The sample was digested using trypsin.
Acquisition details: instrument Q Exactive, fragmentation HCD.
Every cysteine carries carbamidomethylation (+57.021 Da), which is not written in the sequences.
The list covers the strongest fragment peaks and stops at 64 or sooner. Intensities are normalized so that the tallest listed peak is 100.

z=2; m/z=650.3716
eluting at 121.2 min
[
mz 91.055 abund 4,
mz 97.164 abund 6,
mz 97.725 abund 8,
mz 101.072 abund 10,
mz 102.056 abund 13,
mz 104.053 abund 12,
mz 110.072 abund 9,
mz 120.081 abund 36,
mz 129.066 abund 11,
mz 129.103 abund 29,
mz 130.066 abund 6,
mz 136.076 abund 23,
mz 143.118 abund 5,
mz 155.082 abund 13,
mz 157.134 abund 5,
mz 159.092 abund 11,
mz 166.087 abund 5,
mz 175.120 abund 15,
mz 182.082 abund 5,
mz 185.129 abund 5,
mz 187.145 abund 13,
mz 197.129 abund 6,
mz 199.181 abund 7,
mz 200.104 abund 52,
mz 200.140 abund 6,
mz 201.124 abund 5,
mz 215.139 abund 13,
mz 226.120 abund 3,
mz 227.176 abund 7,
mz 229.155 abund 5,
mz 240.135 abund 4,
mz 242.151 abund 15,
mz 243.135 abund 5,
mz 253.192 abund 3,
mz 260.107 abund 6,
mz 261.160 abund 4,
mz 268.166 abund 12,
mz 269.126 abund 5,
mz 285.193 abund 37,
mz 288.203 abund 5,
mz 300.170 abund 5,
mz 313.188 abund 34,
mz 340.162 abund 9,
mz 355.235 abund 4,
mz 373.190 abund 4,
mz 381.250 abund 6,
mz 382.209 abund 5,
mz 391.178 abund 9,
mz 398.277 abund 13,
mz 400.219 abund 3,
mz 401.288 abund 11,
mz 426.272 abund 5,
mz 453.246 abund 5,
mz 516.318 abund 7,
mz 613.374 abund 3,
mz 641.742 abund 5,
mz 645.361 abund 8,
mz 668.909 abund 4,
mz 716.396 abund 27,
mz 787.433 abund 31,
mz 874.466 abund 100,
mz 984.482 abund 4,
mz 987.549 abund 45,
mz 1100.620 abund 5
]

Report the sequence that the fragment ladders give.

The 2+ precursor at m/z 650.3716 corresponds to a neutral mass of 1298.729 Da.

y series, C-terminal end first, starting from the mass of water plus a proton (19.018):
y1 175.120: +156.102 = R
y2 288.203: +113.083 = L/I
y3 401.288: +113.085 = L/I
y4 516.318: +115.030 = D
y5 645.361: +129.043 = E
y6 716.396: +71.035 = A
y7 787.433: +71.037 = A
y8 874.466: +87.033 = S
y9 987.549: +113.083 = L/I
Gap from the last y ion to MH+: 312.19 = a gap consistent with R + R

Reading the b ions from the N-terminus, with a proton (1.007) as the start:
b? 129.066: +128.059 = a gap consistent with Q, or A + G
b? 200.104: +71.038 = A
b? 313.188: +113.084 = L/I
b? 426.272: +113.084 = L/I

Together the steps give (128.059 Da)ALLSAAEDLLR, with each open stretch written as its mass. L = Leu or Ile.

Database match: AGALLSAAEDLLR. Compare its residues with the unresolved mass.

AG weighs 128.059, for the gap of 128.059.
Whole peptide: calculated 1298.719 Da, measured 1298.729.

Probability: 99%
Marked peaks: a2 101.07, immonium E 102.06, b2 129.07, int. AL-CO 157.13, y1 175.12, int. AL 185.13, int. LL-CO 199.18, b3 200.10, int. LS 201.12, int. LL 227.18, int. GAL 242.15, a4 285.19, y2 288.20, b4 313.19, int. GALL 355.24, a5 398.28, y3 401.29, b5 426.27, y4 516.32, y5 645.36, y6 716.40, y7 787.43, y8 874.47, y9 987.55